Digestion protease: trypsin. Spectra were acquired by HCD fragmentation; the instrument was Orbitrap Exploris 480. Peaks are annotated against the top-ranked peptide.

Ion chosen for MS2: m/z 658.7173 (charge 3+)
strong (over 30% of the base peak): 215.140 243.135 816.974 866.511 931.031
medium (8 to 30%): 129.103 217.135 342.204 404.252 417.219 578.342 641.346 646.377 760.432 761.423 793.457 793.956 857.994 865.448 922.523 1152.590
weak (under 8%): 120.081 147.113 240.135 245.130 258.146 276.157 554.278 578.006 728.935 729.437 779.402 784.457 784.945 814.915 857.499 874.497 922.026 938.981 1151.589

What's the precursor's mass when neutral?
Taking the proton mass 1.00728 off the m/z and then multiplying by 3 gives 1973.130 Da.

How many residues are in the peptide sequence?
Its length is 16 residues.

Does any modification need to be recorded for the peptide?
No modification to report.

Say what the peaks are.
- y1 +K, 147.113
- y2 +E, 276.157
- y3 +K, 404.252
- y5 +EI, 646.377
- y7 +LD, 874.497
- y12++, 760.432
- y13++ +I, 816.974
- y14++ +V, 866.511
- y14+++, 578.006
- y15++ +E, 931.031
- b2 +IE, 243.135
- b3 +V, 342.204
- y1-H2O, 129.103
- y2-H2O, 258.146
- y14-H2O++, 857.499
- y14-NH3++, 857.994
- y15-H2O++, 922.026
- y15-NH3++, 922.523
- a2, 215.140
- y14+++ iso1, 578.342

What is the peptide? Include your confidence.
#1 IEVITRPYKLDEIKEK - high